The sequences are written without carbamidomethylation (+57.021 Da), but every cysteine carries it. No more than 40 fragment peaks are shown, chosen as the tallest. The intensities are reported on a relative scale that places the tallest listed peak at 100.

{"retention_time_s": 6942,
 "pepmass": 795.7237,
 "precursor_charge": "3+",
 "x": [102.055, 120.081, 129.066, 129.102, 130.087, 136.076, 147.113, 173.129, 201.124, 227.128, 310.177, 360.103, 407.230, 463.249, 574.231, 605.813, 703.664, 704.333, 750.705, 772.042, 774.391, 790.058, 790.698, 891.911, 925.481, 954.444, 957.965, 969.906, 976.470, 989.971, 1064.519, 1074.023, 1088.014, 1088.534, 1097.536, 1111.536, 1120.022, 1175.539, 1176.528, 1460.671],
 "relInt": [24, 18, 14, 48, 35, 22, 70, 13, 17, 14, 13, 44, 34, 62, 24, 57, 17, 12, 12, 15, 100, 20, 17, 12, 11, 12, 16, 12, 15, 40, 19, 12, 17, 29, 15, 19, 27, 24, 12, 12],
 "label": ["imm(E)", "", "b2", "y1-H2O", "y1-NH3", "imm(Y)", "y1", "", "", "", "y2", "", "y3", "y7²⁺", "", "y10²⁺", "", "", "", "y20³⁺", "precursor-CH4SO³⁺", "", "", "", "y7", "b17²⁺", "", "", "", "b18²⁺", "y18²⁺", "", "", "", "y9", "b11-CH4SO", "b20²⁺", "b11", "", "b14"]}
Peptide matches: {"AGEGSM[+15.9949]LRLEDLGDQRYAPYK": "90%"}
Modified residues: oxidation on M6 | Calculated mass: 2384.1431 Da | Precursor mass error: +2.6 ppm | Matched intensity: 67% | Backbone bonds with an ion: 10 of 20 | Protein: Inositol 1,4,5-trisphosphate-gated calcium channel ITPR2 (ITPR2, Q14571) | Protein positions: 530-550 | Species: Homo sapiens

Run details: Species: Homo sapiens. The sample: method: Q Exactive, LC-MS/MS. Protease for the digest: trypsin. Peptides were fragmented with HCD.